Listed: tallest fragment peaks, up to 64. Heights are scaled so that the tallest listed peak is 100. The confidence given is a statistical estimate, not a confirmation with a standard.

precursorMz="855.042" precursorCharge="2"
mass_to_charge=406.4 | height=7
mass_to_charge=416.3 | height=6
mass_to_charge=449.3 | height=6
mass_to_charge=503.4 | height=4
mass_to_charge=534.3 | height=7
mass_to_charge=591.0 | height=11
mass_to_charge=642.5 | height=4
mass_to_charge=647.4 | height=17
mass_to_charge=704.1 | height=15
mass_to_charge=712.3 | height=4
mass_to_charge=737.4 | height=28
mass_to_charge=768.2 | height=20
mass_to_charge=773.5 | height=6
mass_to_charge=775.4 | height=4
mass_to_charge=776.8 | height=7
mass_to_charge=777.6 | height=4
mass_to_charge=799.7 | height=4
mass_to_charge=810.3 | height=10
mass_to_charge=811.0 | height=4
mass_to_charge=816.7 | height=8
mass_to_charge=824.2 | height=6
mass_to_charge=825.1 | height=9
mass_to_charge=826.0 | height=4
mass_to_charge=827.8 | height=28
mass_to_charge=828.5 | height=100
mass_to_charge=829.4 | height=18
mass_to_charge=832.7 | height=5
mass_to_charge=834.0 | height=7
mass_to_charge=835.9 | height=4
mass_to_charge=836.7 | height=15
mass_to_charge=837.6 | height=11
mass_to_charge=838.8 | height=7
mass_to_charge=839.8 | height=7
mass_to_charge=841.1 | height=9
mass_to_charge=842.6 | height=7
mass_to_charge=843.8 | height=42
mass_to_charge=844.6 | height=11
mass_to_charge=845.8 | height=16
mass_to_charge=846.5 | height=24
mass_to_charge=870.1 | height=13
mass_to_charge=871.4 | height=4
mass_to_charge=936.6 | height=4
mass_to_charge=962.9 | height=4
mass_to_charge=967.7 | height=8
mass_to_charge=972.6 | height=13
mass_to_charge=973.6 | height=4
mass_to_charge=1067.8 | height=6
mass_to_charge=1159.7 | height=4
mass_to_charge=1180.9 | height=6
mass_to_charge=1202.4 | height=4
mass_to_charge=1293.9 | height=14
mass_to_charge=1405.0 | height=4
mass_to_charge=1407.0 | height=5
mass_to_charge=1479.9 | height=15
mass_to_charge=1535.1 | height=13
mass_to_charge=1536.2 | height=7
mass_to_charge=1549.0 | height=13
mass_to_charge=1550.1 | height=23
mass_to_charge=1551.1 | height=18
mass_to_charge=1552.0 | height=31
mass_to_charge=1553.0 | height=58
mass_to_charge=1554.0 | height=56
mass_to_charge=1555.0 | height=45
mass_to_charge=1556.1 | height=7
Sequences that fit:
* (+304.21)-K(+304.21)QAMLLLQR - very high, 99%
Modifications: a TMTpro tag on the N-terminus and a TMTpro tag on K1; Formula: C64[13C]14H139N17[15N]4O18S; Calculated mass: 1708.0679 Da; Matched intensity: 20%; Bond coverage: 7 of 8; Organism: Homo sapiens
Fragment annotation: 416.3 y3; 591.0 b5^2; 642.5 y5; 647.4 b6^2; 704.1 b7^2; 737.4 b1; 768.2 b8^2; 773.5 y6; 936.6 b3; 972.6 y8; 973.6 y8+i; 1067.8 b4; 1180.9 b5; 1293.9 b6; 1407.0 b7; 1535.1 b8; 1536.2 b8+i

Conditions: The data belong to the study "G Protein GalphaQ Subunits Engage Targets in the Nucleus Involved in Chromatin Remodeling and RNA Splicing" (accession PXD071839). Organism(s): Homo sapiens. The sample: strain: HEK293A; material: cells; extract: streptavidin pulldown of biotinylated proteins; multiplexed conditions: Galphaq(Q209L)-TurboID, Galphaq(wild type)-TurboID, TurboID-CaaX control. Proteins were proteolysed with trypsin. Instrument = Orbitrap Fusion; fragmentation = CID. Low-resolution MS/MS; allow 0.5 m/z on fragment masses.